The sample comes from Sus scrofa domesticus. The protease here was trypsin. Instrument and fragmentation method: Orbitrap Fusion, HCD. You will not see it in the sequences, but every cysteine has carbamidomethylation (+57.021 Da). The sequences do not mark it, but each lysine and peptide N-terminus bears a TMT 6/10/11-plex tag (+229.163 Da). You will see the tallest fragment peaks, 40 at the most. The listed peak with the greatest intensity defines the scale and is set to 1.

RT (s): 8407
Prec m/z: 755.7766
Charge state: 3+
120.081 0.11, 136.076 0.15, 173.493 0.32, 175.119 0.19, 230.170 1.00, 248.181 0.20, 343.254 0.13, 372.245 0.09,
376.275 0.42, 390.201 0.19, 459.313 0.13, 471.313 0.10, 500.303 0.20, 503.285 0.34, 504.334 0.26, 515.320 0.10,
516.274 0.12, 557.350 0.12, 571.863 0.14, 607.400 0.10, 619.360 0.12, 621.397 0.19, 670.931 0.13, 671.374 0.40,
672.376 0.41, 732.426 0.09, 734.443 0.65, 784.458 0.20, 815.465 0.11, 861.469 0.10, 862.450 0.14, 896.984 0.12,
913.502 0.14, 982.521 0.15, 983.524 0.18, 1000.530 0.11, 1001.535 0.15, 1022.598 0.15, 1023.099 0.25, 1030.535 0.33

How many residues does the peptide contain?
The peptide has 13 residues.

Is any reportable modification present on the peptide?
Yes. Modification entry: oxidation on M12.

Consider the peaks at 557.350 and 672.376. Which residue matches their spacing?
The peaks are 115.026 apart, matching aspartate (D) with residue mass 115.027.

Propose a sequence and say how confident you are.
  IVDDKLVVECIM[Oxidation]K	confident, 99%

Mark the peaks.
230.170 whole tag, 734.443 prec-CH4SO^3, 376.275 y1, 672.376 b4, 390.201 y4-NH3^2, 621.397 b7^2, 571.863 b6^2, 343.254 b1, 670.931 b8^2, 459.313 y2-CH4SO, 557.350 b3, 815.465 b10^2, 515.320 b5^2, 861.469 y5-CH4SO, 732.426 y4-CH4SO

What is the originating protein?
Fatty acid-binding protein, adipocyte (FABP4, O97788), residues 109 to 121 (not unique: other genes encoding it, 1).

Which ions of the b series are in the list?
b1, b3, b4, b5, b6, b7, b8 and b10.